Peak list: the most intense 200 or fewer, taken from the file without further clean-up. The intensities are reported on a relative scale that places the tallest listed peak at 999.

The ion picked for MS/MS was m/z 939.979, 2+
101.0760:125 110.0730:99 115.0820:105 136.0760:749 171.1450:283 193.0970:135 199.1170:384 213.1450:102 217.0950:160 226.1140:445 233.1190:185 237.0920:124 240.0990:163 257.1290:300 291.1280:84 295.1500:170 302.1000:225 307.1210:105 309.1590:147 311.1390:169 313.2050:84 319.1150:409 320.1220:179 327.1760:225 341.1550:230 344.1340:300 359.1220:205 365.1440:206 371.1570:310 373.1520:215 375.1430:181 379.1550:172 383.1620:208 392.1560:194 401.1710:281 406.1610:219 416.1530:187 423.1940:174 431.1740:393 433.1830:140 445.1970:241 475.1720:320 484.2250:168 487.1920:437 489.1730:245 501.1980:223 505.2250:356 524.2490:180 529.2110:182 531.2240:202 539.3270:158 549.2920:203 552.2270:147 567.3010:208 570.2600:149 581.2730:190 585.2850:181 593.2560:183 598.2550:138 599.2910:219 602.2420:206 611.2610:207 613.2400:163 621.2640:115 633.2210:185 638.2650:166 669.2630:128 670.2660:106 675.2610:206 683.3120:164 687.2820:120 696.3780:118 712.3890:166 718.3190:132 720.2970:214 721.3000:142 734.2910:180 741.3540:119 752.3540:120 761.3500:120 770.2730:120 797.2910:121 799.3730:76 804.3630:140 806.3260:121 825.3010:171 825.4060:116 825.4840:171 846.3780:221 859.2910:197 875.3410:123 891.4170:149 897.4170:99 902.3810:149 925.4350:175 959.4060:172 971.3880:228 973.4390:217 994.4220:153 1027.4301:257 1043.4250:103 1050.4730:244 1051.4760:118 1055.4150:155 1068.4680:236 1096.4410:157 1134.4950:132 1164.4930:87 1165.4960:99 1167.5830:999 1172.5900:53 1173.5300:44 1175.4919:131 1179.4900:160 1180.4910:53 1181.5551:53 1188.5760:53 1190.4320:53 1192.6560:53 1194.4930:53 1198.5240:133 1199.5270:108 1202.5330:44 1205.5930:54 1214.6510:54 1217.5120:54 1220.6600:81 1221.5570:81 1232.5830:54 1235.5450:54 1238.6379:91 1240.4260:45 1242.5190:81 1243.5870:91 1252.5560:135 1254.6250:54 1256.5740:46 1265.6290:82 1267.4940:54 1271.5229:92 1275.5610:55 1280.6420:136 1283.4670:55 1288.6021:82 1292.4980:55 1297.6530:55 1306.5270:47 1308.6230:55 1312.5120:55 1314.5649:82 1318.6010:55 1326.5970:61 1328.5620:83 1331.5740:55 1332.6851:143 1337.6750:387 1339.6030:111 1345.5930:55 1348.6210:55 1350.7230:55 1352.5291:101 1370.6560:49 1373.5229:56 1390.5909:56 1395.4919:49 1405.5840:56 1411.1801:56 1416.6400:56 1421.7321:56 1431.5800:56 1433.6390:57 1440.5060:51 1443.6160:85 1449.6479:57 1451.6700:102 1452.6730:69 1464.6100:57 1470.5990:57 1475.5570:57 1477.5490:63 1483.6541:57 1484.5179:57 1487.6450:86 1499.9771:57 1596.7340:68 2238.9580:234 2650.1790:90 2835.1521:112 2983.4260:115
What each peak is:
y5	549.2920
y6 +F	696.3780
y7 +E	825.4060
y9 +QD	1068.4680
y10 +V	1167.5830
y11 +L	1280.6420
y12 +G	1337.6750
b6	599.2910
b7 +L	712.3890
y9-H2O	1050.4730
y13-NH3++	718.3190
b6-H2O	581.2730
a2	171.1450
y9-H2O iso1	1051.4760
Peptide matches: {"VVLDDGLVQDEFSESVK": "fairly confident"}
PTMs: none
Molecular formula: C82H131N19O31
Matched intensity: 13%
Cleavages seen: 7 of 16
From protein: Leucyl-cystinyl aminopeptidase (LNPEP, Q9UIQ6)
Location: 337-353

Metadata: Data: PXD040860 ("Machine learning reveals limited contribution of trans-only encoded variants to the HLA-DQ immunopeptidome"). The sample was prepared from Homo sapiens. Experimental condition: run type: fraction series; strain: IHW09075; material: HLA-homozygous B lymphoblastoid cells; medium: RPMI with 15% fetal bovine serum and sodium pyruvate; extract: HLA-DQ-bound peptides (SPVL3 antibody affinity eluate); fraction: RP-HPLC fraction 23. No protease digestion was performed before the peptides were measured. The mass spectrometer was TripleTOF 5600.